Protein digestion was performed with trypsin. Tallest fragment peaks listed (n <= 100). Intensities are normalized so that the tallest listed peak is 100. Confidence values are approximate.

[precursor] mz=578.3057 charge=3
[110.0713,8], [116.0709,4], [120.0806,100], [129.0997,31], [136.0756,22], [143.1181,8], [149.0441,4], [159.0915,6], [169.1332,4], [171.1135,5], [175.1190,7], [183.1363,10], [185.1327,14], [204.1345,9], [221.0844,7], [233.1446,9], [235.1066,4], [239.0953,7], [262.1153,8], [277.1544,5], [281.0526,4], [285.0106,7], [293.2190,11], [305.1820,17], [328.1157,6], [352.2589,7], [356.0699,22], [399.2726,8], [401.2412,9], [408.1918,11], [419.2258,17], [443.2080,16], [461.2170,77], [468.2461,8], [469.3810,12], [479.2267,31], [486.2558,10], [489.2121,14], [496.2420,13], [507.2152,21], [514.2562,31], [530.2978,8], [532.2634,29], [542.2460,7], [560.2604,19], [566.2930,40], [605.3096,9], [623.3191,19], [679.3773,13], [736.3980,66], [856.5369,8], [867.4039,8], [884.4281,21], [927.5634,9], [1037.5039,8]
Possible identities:
1. KSPYFFNLGLFNTGK (0.99)
Mods: none
Formula: C84H121N19O21
Calculated mass: 1731.8984 Da
Precursor error: -1.8 ppm
Intensity explained: 40%
Bonds covered: 8 of 14
Measured neutral mass: 1731.895 Da
Stretches of unproven order: K1-F5, F6-N7, G14-K15
Fragment ions: imm F (120.0806), y7 (736.3980), y5 (566.2930), imm Y (136.0756), b7 (884.4281), b5 (623.3191), y3 (305.1820), y4 (419.2258), y6 (679.3773), int. PYF (408.1918), y2 (204.1345), b5-H2O (605.3096), b9-NH3 (1037.5039), b7-NH3 (867.4039)